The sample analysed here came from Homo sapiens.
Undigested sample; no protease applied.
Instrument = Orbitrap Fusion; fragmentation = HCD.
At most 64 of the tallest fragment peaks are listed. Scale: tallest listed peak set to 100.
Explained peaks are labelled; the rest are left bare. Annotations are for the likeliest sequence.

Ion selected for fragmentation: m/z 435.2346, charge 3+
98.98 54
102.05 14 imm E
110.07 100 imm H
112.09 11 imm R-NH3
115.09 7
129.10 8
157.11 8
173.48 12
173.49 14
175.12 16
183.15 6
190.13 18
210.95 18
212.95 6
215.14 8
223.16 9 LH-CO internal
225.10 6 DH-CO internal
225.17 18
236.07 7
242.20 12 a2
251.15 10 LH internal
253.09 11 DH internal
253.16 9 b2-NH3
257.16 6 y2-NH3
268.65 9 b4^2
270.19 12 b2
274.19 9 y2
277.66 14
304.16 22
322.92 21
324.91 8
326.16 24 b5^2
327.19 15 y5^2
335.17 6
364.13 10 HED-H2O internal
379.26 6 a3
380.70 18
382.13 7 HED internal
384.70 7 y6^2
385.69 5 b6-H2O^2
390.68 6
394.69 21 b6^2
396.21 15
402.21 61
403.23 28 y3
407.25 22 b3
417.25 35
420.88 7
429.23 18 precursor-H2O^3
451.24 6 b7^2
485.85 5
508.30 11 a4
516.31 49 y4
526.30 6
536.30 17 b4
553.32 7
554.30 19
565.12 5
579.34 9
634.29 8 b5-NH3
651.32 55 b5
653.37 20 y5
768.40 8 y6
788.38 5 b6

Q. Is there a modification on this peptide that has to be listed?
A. No modification to report.

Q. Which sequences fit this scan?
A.
* RLHEDHLERV (prob. 0.99)

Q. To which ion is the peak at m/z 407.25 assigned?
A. At m/z 407.25 the ion is b3, which denotes the first 3 residues (RLH), charge 1+.

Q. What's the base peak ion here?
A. At m/z 110.07 the ion is imm H, which denotes the immonium ion of histidine.

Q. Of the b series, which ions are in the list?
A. b2, b3, b4, b5, b6 and b7.